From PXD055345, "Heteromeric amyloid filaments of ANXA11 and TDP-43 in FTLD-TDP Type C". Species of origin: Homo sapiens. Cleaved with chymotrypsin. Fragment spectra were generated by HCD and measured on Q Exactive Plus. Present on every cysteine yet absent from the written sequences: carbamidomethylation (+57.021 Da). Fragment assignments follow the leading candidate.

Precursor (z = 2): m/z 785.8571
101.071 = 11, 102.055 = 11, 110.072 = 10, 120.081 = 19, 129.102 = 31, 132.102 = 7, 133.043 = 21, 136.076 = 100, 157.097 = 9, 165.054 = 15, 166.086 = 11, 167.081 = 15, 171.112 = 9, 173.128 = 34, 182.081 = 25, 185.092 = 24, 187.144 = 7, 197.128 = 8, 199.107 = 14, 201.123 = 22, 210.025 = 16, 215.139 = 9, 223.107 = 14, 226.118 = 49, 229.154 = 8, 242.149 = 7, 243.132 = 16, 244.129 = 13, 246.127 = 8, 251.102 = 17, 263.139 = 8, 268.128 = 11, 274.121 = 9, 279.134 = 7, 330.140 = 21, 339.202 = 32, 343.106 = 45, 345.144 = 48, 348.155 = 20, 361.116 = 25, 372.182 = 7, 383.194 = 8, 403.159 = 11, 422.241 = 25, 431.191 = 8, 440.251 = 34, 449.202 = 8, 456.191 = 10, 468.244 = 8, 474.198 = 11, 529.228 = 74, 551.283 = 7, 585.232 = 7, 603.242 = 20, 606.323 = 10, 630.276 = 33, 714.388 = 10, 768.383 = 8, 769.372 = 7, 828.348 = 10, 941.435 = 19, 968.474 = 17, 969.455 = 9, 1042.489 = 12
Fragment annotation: imm. Y 136.076, y4+ 529.228, int(PQ) 226.118, y2+ 345.144, b3-H2O+ 343.106, int(PQIT) 440.251, y5+ 630.276, int(PQI) 339.202, b3+ 361.116, y1+ 182.081, int(PS) 185.092, imm. C(cam) 133.043, b5+ 603.242, int(PSY) 348.155, b8+ 941.435, y8+ 968.474, int(SY) 251.102, int(LE) 243.132, int(PS-H2O) 167.081, int(SY-CO) 223.107, int(TP) 199.107, b9+ 1042.489, imm. Q 101.071, b4+ 474.198, a1+ 102.055, b7+ 828.348, b4-H2O+ 456.191, int(TP-CO) 171.112, int(PS-CO) 157.097, int(IT) 215.139, int(CL) 274.121, int(IT-H2O) 197.128, int(LEPQ) 468.244, int(CL-CO) 246.127, int(TPSY) 449.202, int(IT-CO) 187.144, int(QI) 242.149, b5-H2O+ 585.232
Proposed peptides: {"EACLEPQITPSYY": "99%"}
Molecular formula: C70H103N15O24S | Calculated monoisotopic mass: 1569.7021 Da | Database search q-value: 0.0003 | Source protein: Translocon-associated protein subunit delta (SSR4, P51571) | Protein positions: 24-36 | Neutral mass: 1569.700 Da | Residues the ladder does not order: E1-C3, P6-Q7, P10-S11